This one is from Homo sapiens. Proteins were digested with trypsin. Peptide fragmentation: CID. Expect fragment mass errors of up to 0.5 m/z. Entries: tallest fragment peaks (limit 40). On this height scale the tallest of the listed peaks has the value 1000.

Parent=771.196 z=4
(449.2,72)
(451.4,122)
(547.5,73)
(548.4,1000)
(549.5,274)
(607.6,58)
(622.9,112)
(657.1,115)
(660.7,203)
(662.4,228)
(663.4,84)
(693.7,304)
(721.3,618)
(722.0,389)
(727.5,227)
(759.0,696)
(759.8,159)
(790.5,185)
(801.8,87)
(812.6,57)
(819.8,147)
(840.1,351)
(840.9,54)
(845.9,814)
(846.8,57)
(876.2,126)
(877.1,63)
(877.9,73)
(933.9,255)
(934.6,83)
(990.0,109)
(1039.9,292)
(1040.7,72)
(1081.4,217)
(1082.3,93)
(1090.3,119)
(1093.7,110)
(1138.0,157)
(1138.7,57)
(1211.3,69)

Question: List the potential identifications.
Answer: (tmtpro)-LFPHEVADVEPVLDLVTIQNPK(tmtpro)
Assignment confidence: 99%
Competing matches: -

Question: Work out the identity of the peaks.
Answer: {"y1": 451.4, "y2": 548.4, "y4": 790.5, "y20^3+": 840.1, "b8^2+": 607.6, "b9^2+": 657.1, "b10^2+": 721.3, "b12^2+": 819.8, "b13^2+": 876.2, "b14^2+": 933.9, "b15^2+": 990.0, "b16^2+": 1039.9, "b17^2+": 1090.3, "b2-H2O": 547.5, "b17-H2O^2+": 1081.4, "y3 or b3": 662.4, "y2 M+1": 549.5}

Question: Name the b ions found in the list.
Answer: b8, b9, b10, b12, b13, b14, b15, b16 and b17.

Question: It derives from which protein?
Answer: Tubulin-specific chaperone D (TBCD, Q9BTW9), residues 121 to 142.

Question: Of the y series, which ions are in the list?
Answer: y1, y2, y4 and y20.

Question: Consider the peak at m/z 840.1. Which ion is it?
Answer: The signal at m/z 840.1 corresponds to y20^3+, namely the last 20 residues (PHEVADVEPVLDLVTIQNPK), charge 3+.